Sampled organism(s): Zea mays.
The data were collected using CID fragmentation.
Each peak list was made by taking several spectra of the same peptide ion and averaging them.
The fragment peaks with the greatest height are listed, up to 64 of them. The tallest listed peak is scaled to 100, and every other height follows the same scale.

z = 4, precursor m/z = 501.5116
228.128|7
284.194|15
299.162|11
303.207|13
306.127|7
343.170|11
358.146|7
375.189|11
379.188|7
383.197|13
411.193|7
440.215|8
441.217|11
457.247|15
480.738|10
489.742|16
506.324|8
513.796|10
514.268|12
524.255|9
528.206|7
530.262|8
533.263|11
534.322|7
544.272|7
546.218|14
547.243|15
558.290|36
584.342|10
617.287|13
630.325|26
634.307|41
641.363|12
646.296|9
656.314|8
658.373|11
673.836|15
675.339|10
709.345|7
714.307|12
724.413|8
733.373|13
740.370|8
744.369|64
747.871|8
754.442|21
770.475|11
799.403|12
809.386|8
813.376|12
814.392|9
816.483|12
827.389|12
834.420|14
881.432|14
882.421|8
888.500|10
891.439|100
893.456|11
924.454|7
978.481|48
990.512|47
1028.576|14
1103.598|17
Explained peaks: y4 at 457.25; y5 at 558.29; y7 at 881.43; y7^2 at 441.22; y8 at 978.48; y8^2 at 489.74; y12^2 at 673.84; y14^3 at 544.27; b7 at 744.37; b12^2 at 630.33; y3-NH3 at 343.17; y4-NH3 at 440.22; y8-H2O^2 at 480.74; internal VSSH at 411.19; y7 isotope at 882.42
Possible peptides:
#1 VVSSHFSPALPHWTPGQR [90%]
Mods: none; Molecular formula: C92H135N27O24; Order not shown by the fragments: V1-S4, H5-F6, P8-L10, P15-R18